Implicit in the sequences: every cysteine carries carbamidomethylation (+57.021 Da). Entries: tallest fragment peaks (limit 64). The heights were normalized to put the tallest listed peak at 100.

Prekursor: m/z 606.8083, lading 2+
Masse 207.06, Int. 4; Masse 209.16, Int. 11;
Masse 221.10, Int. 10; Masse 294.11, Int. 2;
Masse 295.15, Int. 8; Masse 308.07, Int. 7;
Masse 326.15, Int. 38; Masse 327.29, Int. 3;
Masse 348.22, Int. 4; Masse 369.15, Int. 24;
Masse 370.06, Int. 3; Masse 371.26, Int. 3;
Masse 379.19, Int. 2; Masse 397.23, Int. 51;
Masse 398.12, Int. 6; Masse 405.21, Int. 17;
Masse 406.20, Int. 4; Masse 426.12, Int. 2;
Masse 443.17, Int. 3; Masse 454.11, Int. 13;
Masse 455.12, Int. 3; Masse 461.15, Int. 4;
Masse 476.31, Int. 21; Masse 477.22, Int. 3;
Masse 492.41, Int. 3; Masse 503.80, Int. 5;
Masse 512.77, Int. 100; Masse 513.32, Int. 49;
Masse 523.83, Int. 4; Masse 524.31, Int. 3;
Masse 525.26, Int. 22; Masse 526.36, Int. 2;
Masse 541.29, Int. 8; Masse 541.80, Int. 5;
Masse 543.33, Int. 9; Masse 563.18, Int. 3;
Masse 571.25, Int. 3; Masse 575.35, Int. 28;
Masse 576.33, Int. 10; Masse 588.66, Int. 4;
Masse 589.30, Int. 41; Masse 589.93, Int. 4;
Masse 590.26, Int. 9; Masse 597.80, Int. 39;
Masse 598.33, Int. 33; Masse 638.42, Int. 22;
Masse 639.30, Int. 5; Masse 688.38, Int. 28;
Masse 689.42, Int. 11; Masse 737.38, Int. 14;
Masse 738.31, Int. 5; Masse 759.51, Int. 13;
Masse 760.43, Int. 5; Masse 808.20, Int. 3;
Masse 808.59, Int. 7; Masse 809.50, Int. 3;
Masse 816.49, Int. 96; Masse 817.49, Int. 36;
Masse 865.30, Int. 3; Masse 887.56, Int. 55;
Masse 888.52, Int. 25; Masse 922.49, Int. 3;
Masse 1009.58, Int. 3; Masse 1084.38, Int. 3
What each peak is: y(4) = 348.22 | y(5) = 405.21 | y(6) = 476.31 | y(7) = 575.35 | y(8) = 688.38 | y(9) = 759.51 | y(10) = 816.49 | y(11) = 887.56 | y(12)²⁺ = 512.77 | y(13)²⁺ = 541.29 | b(3) = 326.15 | b(4) = 397.23 | b(5) = 454.11 | b(6) = 525.26 | b(7) = 638.42 | b(8) = 737.38 | b(9) = 808.59 | b(11) = 922.49 | b(12) = 1009.58 | b(3)-H2O = 308.07 | b(4)-H2O = 379.19 | a(4) or b(8)²⁺ = 369.15 | precursor-H2O²⁺ = 597.80 | b(4) M+1 = 398.12 | y(5) M+1 = 406.20 | b(5) M+1 = 455.12 | y(6) M+1 = 477.22 | b(6) M+1 = 526.36 | y(7) M+1 = 576.33 | b(7) M+1 = 639.30 | y(8) M+1 = 689.42 | b(8) M+1 = 738.31 | y(9) M+1 = 760.43 | b(9) M+1 = 809.50 | y(10) M+1 = 817.49 | y(11) M+1 = 888.52
Matches:
1. MGHAGAIVAGGSGK | 0.99
Chemical formula: C50H85N17O16S | Calculated monoisotopic mass: 1211.6081 Da | Error: -5.0 ppm | Intensity explained: 76% | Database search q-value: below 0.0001 | Taxon: Prymnesium parvum | Precursor neutral mass: 1211.602 Da | Residues whose order the peaks leave open: G13-K14

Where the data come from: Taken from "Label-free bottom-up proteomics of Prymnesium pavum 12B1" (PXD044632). Material from Prymnesium parvum was analysed. The sample: strain: 12B1; material: lyophilized cell pellet; extract: tryptic peptides (urea/SDS lysate). The protease here was trypsin. Instrument and fragmentation method: Orbitrap Fusion, CID. MS2 resolution: low (0.5 m/z tolerance).